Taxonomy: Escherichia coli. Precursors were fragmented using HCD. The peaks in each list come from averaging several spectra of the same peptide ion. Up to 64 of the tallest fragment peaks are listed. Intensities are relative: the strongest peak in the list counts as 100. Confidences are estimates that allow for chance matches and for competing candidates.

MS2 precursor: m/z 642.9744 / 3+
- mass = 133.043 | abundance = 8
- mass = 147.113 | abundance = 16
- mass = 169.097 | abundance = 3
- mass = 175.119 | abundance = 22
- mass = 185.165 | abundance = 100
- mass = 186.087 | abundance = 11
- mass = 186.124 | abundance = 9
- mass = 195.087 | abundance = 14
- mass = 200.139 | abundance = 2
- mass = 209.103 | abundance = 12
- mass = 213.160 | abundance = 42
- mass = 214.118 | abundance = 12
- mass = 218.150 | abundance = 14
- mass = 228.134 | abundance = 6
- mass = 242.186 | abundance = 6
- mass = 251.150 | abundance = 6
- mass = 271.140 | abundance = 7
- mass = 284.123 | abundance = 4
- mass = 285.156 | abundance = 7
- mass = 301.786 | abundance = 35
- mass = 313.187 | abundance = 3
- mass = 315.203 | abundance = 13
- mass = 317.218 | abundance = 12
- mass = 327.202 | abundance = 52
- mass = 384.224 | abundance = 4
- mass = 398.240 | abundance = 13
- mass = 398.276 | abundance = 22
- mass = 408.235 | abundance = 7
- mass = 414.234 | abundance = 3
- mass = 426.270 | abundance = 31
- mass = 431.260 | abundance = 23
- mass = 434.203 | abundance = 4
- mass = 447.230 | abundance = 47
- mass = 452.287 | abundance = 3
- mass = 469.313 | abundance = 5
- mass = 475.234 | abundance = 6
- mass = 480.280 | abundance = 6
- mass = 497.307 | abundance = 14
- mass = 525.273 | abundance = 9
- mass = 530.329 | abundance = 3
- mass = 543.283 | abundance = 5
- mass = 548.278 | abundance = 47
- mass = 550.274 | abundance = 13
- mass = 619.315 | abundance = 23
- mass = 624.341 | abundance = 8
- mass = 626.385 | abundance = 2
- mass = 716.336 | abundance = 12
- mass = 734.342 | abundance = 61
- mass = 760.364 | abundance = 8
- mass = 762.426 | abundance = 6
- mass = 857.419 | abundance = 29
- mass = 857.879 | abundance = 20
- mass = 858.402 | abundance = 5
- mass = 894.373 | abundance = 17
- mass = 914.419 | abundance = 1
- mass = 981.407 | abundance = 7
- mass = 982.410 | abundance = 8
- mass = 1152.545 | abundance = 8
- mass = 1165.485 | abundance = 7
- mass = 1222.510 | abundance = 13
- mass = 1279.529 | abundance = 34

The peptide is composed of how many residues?
The peptide has 19 residues.

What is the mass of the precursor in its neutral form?
(m/z − 1.00728) × 3 = 1925.901 Da.

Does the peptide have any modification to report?
Yes. What should be reported: carbamidomethylation on C12 and formylation on S13.

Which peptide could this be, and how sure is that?
- VLGQLHGGPSSC[Carbamidomethyl]S[Formyl]ATGTNR | 99%

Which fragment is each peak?
133.043: immonium C(cam), 175.119: y1, 185.165: a2, 186.087: int. GQ, 195.087: int. HG, 213.160: b2, 242.186: a3, 251.150: int. LH, 398.240: b4, 447.230: y4, 548.278: y5, 619.315: y6, 716.336: y7-H2O, 734.342: y7, 762.426: b8, 857.879: y17(2+), 894.373: y8, 914.419: y18(2+), 981.407: y9, 1165.485: y11, 1222.510: y12, 1279.529: y13

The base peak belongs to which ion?
The ion a2 gives the peak at m/z 185.165; it corresponds to the first 2 residues (VL), charge 1+, minus CO.

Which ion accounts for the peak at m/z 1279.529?
m/z 1279.529 is due to y13, that is, the last 13 residues (GGPSSCSATGTNR), charge 1+.

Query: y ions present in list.
y1, y4, y5, y6, y7, y8, y9, y11, y12, y13, y17 and y18.